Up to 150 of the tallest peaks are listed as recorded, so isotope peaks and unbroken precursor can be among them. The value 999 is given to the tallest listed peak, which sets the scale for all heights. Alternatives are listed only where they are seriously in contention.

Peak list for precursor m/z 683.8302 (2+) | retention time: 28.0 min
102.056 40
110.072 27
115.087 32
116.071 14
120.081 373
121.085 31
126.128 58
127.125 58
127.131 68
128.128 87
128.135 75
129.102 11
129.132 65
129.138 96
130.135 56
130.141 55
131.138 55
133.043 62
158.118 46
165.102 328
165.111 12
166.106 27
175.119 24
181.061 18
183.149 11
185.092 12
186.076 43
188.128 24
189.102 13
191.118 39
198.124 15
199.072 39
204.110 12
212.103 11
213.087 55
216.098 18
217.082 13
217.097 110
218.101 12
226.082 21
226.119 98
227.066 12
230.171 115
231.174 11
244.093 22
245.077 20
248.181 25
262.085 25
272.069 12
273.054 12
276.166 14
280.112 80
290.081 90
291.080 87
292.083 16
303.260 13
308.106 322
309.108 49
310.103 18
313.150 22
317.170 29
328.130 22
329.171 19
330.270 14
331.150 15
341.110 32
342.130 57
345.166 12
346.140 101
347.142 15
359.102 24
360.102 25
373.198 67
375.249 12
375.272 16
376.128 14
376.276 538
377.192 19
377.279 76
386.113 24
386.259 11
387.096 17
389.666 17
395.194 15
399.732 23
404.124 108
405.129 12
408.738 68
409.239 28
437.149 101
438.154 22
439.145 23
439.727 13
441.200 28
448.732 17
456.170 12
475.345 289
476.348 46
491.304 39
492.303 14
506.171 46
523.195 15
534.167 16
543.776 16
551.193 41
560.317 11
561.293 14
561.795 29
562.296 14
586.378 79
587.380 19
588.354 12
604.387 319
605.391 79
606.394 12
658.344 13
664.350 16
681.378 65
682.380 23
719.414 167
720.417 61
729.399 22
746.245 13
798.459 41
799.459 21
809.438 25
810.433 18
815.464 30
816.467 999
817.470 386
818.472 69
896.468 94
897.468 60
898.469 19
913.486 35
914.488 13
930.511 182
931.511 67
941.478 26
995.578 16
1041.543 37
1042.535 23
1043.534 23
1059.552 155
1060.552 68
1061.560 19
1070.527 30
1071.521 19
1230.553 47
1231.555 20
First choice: FC[+57.0215]ENPDEVK[+229.1629]
Probability: 99%
Also possible: nothing close
Modified residues: carbamidomethylation on C2 and a TMT 6/10/11-plex tag on K9
Monoisotopic mass: 1365.6438 Da
Precursor mass error: +1.5 ppm
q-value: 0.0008
Neutral mass: 1365.646 Da
Ions assigned: 102.056 = Imm-E | 120.081 = Imm-F | 121.085 = Imm-F isotope | 126.128 = reporter ion | 127.125 = reporter ion | 127.131 = reporter ion | 128.128 = reporter ion | 128.135 = reporter ion | 129.132 = reporter ion | 129.138 = reporter ion | 130.135 = reporter ion | 130.141 = reporter ion | 131.138 = reporter ion | 133.043 = Imm-C(cam) | 185.092 = int. PD-28 | 212.103 = int. NP | 213.087 = int. PD | 216.098 = int. EN-28 | 217.082 = int. DE-28 | 226.082 = int. EN-18 | 227.066 = int. DE-18 | 230.171 = intact tag | 231.174 = intact tag isotope | 244.093 = int. EN | 245.077 = int. DE | 262.085 = int. C[+57.0215]E-28 | 272.069 = int. C[+57.0215]E-18 | 280.112 = a2 | 290.081 = int. C[+57.0215]E | 308.106 = b2 | 309.108 = b2 isotope | 342.130 = int. PDE | 376.276 = y1 | 377.279 = y1 isotope | 386.113 = int. C[+57.0215]EN-18 | 399.732 = y5-18(2+) | 404.124 = int. C[+57.0215]EN | 405.129 = int. C[+57.0215]EN isotope | 408.738 = y5(2+) | 409.239 = y5(2+) isotope | 437.149 = b3 | 438.154 = b3 isotope | 441.200 = int. PDEV | 456.170 = int. ENPD | 475.345 = y2 | 476.348 = y2 isotope | 523.195 = a4 | 534.167 = b4-17 | 551.193 = b4 | 586.378 = y3-18 | 587.380 = y3-18 isotope | 604.387 = y3 | 605.391 = y3 isotope | 606.394 = y3 2nd isotope | 719.414 = y4 | 720.417 = y4 isotope | 746.245 = b6-17 | 798.459 = y5-18 | 799.459 = y5-18 isotope | 816.467 = y5 | 817.470 = y5 isotope | 818.472 = y5 2nd isotope | 913.486 = y6-17 | 914.488 = y6-17 isotope | 930.511 = y6 | 931.511 = y6 isotope | 1041.543 = y7-18 | 1059.552 = y7 | 1060.552 = y7 isotope | 1061.560 = y7 2nd isotope

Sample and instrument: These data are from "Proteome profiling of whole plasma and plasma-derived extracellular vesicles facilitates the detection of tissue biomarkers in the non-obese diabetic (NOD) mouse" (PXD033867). Origin (species): Mus musculus. Conditions of this sample: strain: NOD; fraction: HiRIEF fraction 02. The proteins underwent trypsin digestion. Fragmentation was carried out by HCD, with Q Exactive HF as the instrument.